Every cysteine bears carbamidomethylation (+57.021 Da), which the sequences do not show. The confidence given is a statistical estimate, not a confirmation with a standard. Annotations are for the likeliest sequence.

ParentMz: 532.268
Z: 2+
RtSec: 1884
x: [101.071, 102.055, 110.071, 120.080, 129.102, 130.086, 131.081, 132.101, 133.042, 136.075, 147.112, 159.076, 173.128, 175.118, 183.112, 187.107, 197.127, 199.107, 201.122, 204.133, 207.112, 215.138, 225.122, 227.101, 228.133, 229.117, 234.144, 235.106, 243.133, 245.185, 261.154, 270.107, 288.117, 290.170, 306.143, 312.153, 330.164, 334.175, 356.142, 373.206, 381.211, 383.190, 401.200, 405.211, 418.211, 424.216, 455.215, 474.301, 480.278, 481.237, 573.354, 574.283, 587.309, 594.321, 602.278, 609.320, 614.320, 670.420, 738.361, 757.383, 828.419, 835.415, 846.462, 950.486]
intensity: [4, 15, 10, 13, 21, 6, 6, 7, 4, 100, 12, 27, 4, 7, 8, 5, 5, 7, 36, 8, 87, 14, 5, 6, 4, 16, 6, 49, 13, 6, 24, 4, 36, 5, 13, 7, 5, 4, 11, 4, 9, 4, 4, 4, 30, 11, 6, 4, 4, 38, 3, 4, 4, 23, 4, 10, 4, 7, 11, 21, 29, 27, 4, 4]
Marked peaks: 102.06 -> E immonium; 120.08 -> F immonium; 129.10 -> y1-H2O; 130.09 -> y1-NH3; 147.11 -> y1; 201.12 -> a2; 229.12 -> b2; 234.14 -> y2; 334.18 -> internal-VFS; 356.14 -> internal-EPE; 381.21 -> y3; 418.21 -> y7(2+); 455.22 -> b4; 480.28 -> y4; 602.28 -> internal-PEEVF; 609.32 -> y5; 738.36 -> y6; 835.42 -> y7
Plausible peptides:
1) VEPEEVFSK [secure]
Modified residues: none; Elemental formula: C48H74N10O17; Share of listed intensity explained: 27%; Cleavages seen: 7 of 8; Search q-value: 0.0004; Source protein: Methanethiol oxidase (LOC116301526, A0A6P8IIG1); Location: 130-138; Termini: one end was not made by the enzyme; Order not shown by the fragments: V1-E2

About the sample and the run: The sample derives from Actinia fragacea. Sample conditions: extract: SDT buffer protein extract, trypsin digest. Enzymatic digestion was performed using trypsin. Fragmentation by HCD; spectra measured on Q Exactive HF.